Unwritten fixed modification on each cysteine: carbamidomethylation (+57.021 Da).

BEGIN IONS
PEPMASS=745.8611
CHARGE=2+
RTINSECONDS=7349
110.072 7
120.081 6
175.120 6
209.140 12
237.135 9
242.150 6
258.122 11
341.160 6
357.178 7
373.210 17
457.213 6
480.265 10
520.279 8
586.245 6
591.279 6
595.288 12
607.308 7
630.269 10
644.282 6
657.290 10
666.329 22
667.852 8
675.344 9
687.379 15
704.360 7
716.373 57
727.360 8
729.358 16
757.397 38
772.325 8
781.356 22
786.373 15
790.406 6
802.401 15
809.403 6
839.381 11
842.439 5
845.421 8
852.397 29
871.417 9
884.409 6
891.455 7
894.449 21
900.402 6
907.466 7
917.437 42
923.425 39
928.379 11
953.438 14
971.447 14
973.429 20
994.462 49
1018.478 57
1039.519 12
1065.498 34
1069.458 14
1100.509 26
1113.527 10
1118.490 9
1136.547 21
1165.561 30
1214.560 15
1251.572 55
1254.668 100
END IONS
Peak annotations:
mz,ion
1100.509,b9-H2O
373.210,y3
971.447,b8
953.438,b8-H2O
209.140,a2
237.135,b2
520.279,y4
607.308,y5
110.072,imm. H
884.409,b7
120.081,imm. F
Potential peptides:
1. HVSCWTLSFPEK, highly likely
Bonds covered: 4 of 11; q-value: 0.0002; Protein match: Putative U5 snRNP-associated subunit (BN1205_044160, V5BCT2); Protein positions: 988-999; Protein's organism: Toxoplasma gondii; Order not fixed by the main ion series: H1-V2, S3-L7, P10-K12
Probable second peptide in the scan: LQDAAAAADADWFK (2+, m/z 746.86): b2 242.150, b3 357.178, y3 480.265, y4 595.288, y5 666.329, y6 781.356, y7 852.397, y8 923.425, y9 994.462, y10 1065.498, y11 1136.547, y12 1251.572

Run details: Species listed for the study: Homo sapiens and Toxoplasma gondii RH. The sample: strain: RH AP2XII-1 mAID / AP2XI-2 mAID; material: infected human foreskin fibroblast cells; genotype: AP2XII-1 and AP2XI-2 conditional double knockdown (auxin-inducible degron); treatment: indole-3-acetic acid (AP2 depletion); time: 48 h; medium: DMEM with 10% fetal bovine serum. Peptides were produced with trypsin as the protease. Spectra were acquired on Q Exactive HF.